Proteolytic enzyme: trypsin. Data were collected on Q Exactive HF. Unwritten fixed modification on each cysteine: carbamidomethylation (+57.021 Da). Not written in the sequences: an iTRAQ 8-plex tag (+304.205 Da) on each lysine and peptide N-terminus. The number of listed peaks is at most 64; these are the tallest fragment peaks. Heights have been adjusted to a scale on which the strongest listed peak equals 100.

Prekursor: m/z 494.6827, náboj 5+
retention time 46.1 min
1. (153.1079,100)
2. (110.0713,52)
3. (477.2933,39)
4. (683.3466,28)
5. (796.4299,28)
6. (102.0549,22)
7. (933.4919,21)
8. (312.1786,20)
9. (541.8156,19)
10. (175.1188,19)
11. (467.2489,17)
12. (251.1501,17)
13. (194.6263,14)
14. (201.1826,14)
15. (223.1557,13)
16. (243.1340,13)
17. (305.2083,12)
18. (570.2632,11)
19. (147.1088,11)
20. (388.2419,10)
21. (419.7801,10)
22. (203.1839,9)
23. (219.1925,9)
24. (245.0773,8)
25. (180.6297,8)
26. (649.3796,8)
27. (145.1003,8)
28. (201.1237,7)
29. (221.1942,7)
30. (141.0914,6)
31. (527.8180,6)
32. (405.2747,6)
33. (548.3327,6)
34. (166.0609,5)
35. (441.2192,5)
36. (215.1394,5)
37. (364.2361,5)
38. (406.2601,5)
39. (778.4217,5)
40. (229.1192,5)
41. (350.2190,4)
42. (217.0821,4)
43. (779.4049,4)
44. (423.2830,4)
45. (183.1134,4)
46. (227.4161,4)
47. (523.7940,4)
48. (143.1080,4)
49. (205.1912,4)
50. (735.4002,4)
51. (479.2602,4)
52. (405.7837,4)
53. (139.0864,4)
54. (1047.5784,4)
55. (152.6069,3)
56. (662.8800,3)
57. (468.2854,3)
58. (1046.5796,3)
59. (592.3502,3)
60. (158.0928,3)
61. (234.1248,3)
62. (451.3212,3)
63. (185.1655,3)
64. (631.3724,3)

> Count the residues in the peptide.
The peptide is 15 residues long.

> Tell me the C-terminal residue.
Arginine [R].

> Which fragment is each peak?
  110.0713 imm. H
  477.2933 b3++
  683.3466 y5
  796.4299 y6
  102.0549 imm. E
  933.4919 y7
  312.1786 y2
  541.8156 b4++
  175.1188 y1
  467.2489 y7++
  251.1501 IH internal
  223.1557 IH-CO internal
  243.1340 EL internal
  570.2632 y4
  419.7801 b2++
  245.0773 DE internal
  201.1237 EV-CO internal
  548.3327 KD internal
  441.2192 y3
  215.1394 EL-CO internal
  364.2361 IHL internal
  406.2601 b1
  778.4217 y6-H2O
  229.1192 EV internal
  350.2190 VIH internal
  217.0821 DE-CO internal
  779.4049 y6-NH3
  523.7940 y8++
  479.2602 EVIH internal
  1047.5784 y8 M+1
  662.8800 b6++
  468.2854 b3-H2O++
  1046.5796 y8
  158.0928 y1-NH3

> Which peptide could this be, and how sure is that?
TKDELEVIHLIEEHR (prob. 99%)